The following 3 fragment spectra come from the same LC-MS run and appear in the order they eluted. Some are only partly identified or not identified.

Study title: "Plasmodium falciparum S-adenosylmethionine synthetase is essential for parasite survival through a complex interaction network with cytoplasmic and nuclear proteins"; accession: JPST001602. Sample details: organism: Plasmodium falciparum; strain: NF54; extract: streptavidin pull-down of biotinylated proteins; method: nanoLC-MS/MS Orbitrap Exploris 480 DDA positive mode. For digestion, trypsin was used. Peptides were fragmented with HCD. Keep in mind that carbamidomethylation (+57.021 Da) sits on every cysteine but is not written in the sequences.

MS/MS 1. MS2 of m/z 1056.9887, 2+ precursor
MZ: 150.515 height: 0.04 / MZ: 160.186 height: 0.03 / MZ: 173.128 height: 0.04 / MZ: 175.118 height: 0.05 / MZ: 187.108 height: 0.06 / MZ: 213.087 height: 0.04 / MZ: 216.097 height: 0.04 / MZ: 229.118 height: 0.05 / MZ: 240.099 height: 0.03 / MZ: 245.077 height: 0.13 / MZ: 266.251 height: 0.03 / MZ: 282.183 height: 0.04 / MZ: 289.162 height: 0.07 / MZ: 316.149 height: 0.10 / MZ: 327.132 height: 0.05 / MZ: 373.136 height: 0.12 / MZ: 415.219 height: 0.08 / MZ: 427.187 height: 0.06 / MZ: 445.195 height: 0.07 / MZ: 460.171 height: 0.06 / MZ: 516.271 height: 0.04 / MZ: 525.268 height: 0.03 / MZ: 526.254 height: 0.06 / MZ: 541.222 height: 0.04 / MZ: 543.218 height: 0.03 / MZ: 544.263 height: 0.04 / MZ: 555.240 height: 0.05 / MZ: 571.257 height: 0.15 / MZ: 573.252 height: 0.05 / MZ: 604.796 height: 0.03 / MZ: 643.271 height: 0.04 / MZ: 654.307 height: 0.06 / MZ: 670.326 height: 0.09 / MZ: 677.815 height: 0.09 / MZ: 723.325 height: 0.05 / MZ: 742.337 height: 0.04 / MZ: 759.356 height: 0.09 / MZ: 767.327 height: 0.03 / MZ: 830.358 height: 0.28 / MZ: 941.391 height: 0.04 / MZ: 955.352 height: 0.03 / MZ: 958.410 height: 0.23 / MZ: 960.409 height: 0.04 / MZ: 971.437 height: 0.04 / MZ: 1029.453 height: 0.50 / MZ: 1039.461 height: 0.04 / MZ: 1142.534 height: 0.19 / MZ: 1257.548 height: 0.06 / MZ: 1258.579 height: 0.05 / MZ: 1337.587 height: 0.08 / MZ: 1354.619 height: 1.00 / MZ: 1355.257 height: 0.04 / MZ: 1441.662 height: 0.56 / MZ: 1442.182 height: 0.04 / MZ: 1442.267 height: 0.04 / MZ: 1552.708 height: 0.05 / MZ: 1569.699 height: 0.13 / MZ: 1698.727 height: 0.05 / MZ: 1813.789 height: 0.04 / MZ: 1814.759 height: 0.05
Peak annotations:
y1 +R: 175.12
y2 +N: 289.16
y4 +H(+15.99)E: 571.26
y5 +V: 670.33
y6 +C: 830.36
y7 +Q: 958.41
y8 +A: 1029.45
y9 +I: 1142.53
y10 +D: 1257.55
y11 +P: 1354.62
y11^2: 677.82
y12 +S: 1441.66
y13 +Q: 1569.70
y14 +E: 1698.73
y15 +D: 1813.79
b2 +VS: 187.11
b4 +ID: 415.22
b5 +E: 544.26
b7 +QS: 759.36
b9 +PD: 971.44
y7-17: 941.39
y11-17: 1337.59
y13-17: 1552.71
b3-18: 282.18
b5-18: 526.25
b6-18: 654.31
b7-17: 742.34
internal PD: 213.09
internal QS: 216.10
internal ID: 229.12
internal DE: 245.08
internal SID: 316.15
internal DEQ: 373.14
internal SIDE: 445.20
internal DEQS: 460.17
internal PDIAQ: 525.27
internal QCVH(+15.99): 541.22
Peptide: VSIDEQSPDIAQCVH(+15.99)ENR [more likely than not]
Neutral mass: 2111.963 Da

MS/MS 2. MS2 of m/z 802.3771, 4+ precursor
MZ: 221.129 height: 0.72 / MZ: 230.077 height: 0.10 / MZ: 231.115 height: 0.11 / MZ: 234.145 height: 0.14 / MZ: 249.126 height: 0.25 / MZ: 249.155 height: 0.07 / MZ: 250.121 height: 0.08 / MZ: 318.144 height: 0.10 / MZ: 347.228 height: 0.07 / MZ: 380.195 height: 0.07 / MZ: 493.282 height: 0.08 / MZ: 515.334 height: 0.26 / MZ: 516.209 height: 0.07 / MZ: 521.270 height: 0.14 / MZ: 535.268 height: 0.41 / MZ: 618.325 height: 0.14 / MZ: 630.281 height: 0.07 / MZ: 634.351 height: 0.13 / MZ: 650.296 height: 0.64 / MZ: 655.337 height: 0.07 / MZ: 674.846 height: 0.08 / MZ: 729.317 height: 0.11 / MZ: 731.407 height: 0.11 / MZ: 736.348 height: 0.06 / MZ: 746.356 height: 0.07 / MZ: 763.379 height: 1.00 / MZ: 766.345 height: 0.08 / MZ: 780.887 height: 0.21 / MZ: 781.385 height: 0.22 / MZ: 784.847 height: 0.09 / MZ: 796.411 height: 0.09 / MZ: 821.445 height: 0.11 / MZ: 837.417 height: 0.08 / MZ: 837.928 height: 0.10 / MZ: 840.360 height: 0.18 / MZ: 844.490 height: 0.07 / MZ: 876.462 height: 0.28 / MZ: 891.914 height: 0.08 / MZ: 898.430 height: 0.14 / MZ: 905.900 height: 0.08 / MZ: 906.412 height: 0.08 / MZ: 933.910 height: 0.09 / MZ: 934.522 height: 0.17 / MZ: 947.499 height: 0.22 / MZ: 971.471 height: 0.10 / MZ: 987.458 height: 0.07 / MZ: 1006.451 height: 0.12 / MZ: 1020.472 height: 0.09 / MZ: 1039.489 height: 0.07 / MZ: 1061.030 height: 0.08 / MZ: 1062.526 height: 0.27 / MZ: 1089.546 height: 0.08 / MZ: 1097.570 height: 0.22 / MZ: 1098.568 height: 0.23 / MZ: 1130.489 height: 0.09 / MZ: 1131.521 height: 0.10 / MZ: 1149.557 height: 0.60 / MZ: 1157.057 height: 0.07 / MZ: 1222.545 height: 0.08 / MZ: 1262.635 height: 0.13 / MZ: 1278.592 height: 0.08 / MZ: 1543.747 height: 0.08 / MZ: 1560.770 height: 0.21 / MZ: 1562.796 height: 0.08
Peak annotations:
y4: 535.27
y5 +D: 650.30
y6 +L: 763.38
y7 +I: 876.46
y8 +A: 947.50
y9 +D: 1062.53
y10 +S: 1149.56
y11 +I: 1262.64
y20^2: 1157.06
y22^2 +NE: 1278.59
y27^3: 1020.47
b2 +FT: 249.13
b20^2: 1130.49
b22^2 +AI: 1222.55
y6-17: 746.36
b2-18: 231.12
b3-18: 318.14
a2: 221.13
Peptide: FTSESVNEGHPDKICDQISDAILDSCLR [highly likely]
Mods: only the fixed ones
Calculated monoisotopic mass: 3205.4656 Da
Precursor mass error: +4.3 ppm
Share of listed intensity explained: 50%
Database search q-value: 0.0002
Neutral mass: 3205.479 Da
Order taken from the database: S3-V6, N7-E8, G9-Q17, S25-R28

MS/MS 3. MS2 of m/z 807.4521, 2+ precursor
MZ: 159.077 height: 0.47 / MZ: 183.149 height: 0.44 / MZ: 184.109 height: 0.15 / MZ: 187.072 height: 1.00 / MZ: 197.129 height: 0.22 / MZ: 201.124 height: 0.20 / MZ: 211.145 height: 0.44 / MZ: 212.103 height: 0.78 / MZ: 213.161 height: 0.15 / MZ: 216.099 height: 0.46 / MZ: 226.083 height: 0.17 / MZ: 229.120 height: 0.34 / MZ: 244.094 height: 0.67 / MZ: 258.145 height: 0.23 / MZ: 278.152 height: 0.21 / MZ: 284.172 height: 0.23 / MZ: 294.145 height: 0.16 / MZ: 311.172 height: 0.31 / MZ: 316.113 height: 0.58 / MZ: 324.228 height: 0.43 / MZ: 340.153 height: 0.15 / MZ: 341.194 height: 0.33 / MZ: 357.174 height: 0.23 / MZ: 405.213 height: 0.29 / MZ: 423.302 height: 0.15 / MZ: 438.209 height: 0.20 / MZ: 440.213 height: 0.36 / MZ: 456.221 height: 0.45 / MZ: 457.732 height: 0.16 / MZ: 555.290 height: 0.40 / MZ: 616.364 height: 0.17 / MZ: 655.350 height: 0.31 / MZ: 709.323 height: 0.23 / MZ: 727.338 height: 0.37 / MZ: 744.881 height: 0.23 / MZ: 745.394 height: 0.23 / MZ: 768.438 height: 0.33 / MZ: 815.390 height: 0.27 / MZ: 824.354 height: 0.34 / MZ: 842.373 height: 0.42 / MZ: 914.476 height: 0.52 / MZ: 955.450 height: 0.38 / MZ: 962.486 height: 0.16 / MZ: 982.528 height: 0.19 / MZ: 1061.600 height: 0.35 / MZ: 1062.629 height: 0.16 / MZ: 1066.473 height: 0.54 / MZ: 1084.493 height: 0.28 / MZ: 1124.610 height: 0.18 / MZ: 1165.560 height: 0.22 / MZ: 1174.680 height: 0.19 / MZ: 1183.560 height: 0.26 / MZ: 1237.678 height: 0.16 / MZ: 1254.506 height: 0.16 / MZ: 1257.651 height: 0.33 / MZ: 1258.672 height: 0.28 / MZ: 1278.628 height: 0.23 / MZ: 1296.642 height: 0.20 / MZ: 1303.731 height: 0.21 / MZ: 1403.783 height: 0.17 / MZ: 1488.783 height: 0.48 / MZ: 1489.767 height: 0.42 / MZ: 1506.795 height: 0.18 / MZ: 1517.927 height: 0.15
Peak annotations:
y5: 616.36
y9: 1061.60
y10 +I: 1174.68
y11 +E: 1303.73
b2 +PN: 212.10
b3 +V: 311.17
b4 +E: 440.21
b3-17: 294.15
a2: 184.11
Peptide: PNVEIFNIAENLLK [more likely than not]
Neutral mass: 1612.890 Da